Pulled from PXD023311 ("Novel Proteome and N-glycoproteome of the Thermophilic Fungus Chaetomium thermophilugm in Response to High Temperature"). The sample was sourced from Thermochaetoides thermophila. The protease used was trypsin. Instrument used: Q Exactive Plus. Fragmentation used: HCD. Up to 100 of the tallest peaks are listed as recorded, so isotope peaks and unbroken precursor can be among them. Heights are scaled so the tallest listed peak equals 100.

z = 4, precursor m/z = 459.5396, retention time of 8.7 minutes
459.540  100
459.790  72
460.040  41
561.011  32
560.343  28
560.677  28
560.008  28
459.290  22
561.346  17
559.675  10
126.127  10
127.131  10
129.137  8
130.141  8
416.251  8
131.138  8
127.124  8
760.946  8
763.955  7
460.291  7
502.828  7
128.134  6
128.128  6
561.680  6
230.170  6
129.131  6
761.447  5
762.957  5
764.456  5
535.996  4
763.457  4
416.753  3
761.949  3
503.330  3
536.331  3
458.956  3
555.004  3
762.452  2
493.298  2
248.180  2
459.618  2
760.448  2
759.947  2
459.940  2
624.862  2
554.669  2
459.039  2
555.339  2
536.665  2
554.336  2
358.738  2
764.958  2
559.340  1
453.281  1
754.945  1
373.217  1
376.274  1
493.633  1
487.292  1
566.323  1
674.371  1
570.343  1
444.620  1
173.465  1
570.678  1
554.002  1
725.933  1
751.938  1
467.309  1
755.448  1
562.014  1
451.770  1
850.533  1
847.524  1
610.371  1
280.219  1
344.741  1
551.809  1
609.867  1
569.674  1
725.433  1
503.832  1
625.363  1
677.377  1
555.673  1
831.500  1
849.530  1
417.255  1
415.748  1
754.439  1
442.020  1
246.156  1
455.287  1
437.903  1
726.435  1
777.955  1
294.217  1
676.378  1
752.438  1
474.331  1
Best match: [TMT6plex]-K[TMT6plex]EDAAEK[TMT6plex]K[TMT6plex] - very likely
Monoisotopic mass: 1834.1335 Da
Error: -2.3 ppm
Backbone bonds with an ion: 7 of 7
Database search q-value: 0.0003
Protein's organism: Chaetomium thermophilum
Order not fixed by the main ion series: none
Peak annotations: 376.274: y1, 467.309: y4++, 502.828: y5++, 624.862: y7++, 294.217: b1++, 358.738: b2++, 831.500: b3, 416.251: b3++, 451.770: b4++, 487.292: b5++, 551.809: b6++, 455.287: precursor-NH3++++, 459.540: precursor++++, 230.170: cleaved tag, 126.127: tag reporter, 127.124: tag reporter, 127.131: tag reporter, 128.128: tag reporter, 128.134: tag reporter, 129.131: tag reporter, 129.137: tag reporter, 130.141: tag reporter, 131.138: tag reporter, 416.753: b3++ 13C, 417.255: b3++ 13C2, 459.790: precursor++++ 13C, 460.040: precursor++++ 13C2, 460.291: precursor++++ 13C3, 503.330: y5++ 13C, 503.832: y5++ 13C2, 625.363: y7++ 13C